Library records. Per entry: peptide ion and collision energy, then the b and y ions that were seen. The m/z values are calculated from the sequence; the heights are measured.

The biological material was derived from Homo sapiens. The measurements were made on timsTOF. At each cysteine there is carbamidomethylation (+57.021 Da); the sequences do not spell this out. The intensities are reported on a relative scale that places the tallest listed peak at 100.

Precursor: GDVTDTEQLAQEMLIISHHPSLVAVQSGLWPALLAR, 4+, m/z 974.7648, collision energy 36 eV
(640.414,100) "y6"
(589.246,39) "b6"
(606.348,39) "y11(2+)"
(826.493,35) "y7"
(1479.237,28) "b28(2+)"
(846.348,26) "b8"
(939.577,18) "y8"
(1083.631,14) "y10"
(320.711,13) "y6(2+)"
(488.199,11) "b5"
(472.324,6) "y4"

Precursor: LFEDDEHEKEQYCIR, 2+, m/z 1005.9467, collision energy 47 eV
(739.356,100) "y5"
(1125.536,57) "y8"
(1015.400,46) "b8"
(886.358,39) "b7"
(996.493,29) "y7"

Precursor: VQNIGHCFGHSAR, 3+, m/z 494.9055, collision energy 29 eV
(486.217,100) "y8(2+)"
(514.728,73) "y9(2+)"
(527.268,61) "y5"
(628.291,46) "y11(2+)"
(674.337,44) "y6"
(417.687,35) "y7(2+)"
(228.134,33) "b2"
(478.724,28) "b8(2+)"
(692.320,26) "y12(2+)"
(333.188,25) "y3"
(571.270,22) "y10(2+)"
(654.799,22) "b12(2+)"
(455.261,18) "b4"
(834.368,17) "y7"
(971.426,15) "y8"
(470.247,13) "y4"
(246.156,13) "y2"
(1141.532,10) "y10"
(1028.448,9) "y9"

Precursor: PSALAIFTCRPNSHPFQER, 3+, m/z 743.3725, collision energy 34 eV
(776.888,100) "b14(2+)"
(838.392,98) "y13(2+)"
(930.452,87) "y15(2+)"
(714.333,84) "y11(2+)"
(894.934,83) "y14(2+)"
(1022.513,81) "y17(2+)"
(440.250,55) "b5"
(256.129,55) "b3"
(676.341,45) "y5"
(1066.029,45) "y18(2+)"
(986.994,44) "y16(2+)"
(553.334,38) "b6"
(369.213,28) "b4"

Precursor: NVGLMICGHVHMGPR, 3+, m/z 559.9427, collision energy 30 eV
(732.855,100) "y13(2+)"
(647.802,76) "y11(2+)"
(597.293,71) "y5"
(752.354,55) "b14(2+)"
(214.119,53) "b2"
(696.361,50) "y6"
(445.724,47) "y8(2+)"
(525.740,47) "y9(2+)"
(890.441,46) "y8"
(460.234,45) "y4"
(1050.472,39) "y9"
(582.282,38) "y10(2+)"
(833.420,38) "y7"
(329.193,38) "y3"
(704.344,35) "y12(2+)"
(1163.556,20) "y10"

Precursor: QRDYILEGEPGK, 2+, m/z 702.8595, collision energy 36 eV
(789.425,100) "b6"
(563.257,73) "b4"
(301.187,69) "y3"
(729.378,66) "y7"
(487.251,63) "y5"
(616.294,58) "y6"
(975.489,57) "b8"
(676.341,27) "b5"
(1104.532,24) "b9"

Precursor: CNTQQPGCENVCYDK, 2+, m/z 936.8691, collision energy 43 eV
(632.246,100) "b5"
(927.388,57) "y7"
(1189.436,32) "b10"
(504.187,25) "b4"
(585.234,24) "y4"
(262.140,23) "y2"
(1241.493,23) "y10"

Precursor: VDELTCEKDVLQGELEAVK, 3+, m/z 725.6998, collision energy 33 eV
(595.274,100) "b10(2+)"
(493.779,92) "y9(2+)"
(729.396,79) "y13(2+)"
(745.409,79) "y7"
(545.740,77) "b9(2+)"
(446.261,75) "y4"
(808.877,66) "b14(2+)"
(873.468,59) "y8"
(980.998,59) "y17(2+)"
(437.237,56) "y8(2+)"
(664.875,54) "y12(2+)"
(916.477,52) "y16(2+)"
(688.388,48) "y6"
(986.552,44) "y9"
(847.350,42) "b7"
(344.145,40) "b3"
(809.411,39) "y14(2+)"
(965.459,34) "b17(2+)"
(1189.541,32) "b10"
(1090.472,30) "b9"
(1038.512,22) "y18(2+)"
(457.229,20) "b4"
(859.935,15) "y15(2+)"
(559.345,13) "y5"

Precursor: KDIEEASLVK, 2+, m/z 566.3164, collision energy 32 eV
(686.336,100) "b6"
(1003.531,93) "y9"
(357.213,87) "b3"
(446.297,79) "y4"
(775.420,66) "y7"
(517.334,56) "y5"
(888.504,49) "y8"
(646.377,47) "y6"
(615.298,41) "b5"
(886.452,41) "b8"
(985.520,33) "b9"
(773.368,23) "b7"

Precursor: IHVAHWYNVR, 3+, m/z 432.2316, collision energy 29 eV
(388.230,100) "y3"
(737.373,95) "y5"
(591.302,78) "y9(2+)"
(1044.537,49) "y8"
(551.294,48) "y4"
(511.254,45) "b8(2+)"
(437.720,41) "y6(2+)"
(350.219,36) "b3"
(945.469,20) "y7"
(874.432,19) "y6"